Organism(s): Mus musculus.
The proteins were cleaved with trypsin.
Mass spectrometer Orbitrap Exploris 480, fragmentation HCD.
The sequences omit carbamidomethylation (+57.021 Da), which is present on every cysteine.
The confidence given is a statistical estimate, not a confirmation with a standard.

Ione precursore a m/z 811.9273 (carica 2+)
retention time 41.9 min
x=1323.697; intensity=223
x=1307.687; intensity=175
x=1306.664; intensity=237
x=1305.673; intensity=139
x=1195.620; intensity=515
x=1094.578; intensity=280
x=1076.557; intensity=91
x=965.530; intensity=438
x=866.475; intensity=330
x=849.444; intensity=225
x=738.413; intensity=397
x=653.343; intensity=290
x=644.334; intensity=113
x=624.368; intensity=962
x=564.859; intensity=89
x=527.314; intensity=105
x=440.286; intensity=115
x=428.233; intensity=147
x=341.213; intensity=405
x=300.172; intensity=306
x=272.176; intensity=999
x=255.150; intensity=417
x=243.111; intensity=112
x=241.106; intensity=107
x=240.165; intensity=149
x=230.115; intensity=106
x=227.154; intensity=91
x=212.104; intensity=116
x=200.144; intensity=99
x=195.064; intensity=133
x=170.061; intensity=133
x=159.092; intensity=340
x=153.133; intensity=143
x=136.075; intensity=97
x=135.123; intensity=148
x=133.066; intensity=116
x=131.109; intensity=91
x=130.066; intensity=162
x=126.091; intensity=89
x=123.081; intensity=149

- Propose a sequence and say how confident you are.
  WLQTEVQNPSVTSK[+6.0201]
Assignment confidence: 99%
Also possible: nothing close

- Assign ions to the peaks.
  {"135.12": "y1-H2O", "153.13": "y1", "159.09": "imm(W)", "212.10": "internal NP", "230.12": "internal QT", "240.17": "y2", "243.11": "internal QN", "272.18": "a2", "300.17": "b2", "341.21": "y3", "428.23": "b3", "440.29": "y4", "527.31": "y5", "624.37": "y6", "653.34": "y12-H2O^2", "738.41": "y7", "849.44": "y8-NH3", "866.48": "y8", "965.53": "y9", "1076.56": "y10-H2O", "1094.58": "y10", "1195.62": "y11", "1305.67": "y12-H2O", "1306.66": "y12-NH3", "1323.70": "y12"}